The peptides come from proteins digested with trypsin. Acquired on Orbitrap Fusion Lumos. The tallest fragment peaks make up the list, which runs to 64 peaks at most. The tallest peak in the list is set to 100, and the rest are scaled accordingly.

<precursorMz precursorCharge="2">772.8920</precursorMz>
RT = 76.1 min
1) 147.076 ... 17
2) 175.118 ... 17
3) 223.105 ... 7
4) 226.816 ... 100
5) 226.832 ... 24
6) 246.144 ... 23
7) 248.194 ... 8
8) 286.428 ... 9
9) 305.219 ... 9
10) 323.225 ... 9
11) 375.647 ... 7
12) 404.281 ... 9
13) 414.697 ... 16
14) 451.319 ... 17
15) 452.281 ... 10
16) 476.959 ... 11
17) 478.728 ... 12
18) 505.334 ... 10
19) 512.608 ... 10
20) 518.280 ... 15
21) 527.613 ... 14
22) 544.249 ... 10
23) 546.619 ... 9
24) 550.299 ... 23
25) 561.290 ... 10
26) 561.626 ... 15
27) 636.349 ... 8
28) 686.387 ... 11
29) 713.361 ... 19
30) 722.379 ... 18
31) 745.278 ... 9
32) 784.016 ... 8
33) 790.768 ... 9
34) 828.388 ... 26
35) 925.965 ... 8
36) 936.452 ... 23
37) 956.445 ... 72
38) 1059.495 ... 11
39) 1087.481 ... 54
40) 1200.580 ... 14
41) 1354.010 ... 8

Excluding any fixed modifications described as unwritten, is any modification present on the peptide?
Yes - a TMTpro tag on the N-terminus.

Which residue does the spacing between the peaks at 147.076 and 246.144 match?
With a residue mass of 99.068, valine (V) matches the gap of 99.068.

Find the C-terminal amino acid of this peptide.
Glutamine (Q)

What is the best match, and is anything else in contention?
#1 (tmtpro)-MNYDQMIVVQ 0.99

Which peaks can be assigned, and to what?
147.076,y1+
246.144,y2+
550.299,b2+
713.361,b3+
828.388,b4+
956.445,b5+
1087.481,b6+
1200.580,b7+
1059.495,a6+

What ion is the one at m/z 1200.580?
The ion at m/z 1200.580 is b7+, corresponding to the first 7 residues (MNYDQMI), charge 1+.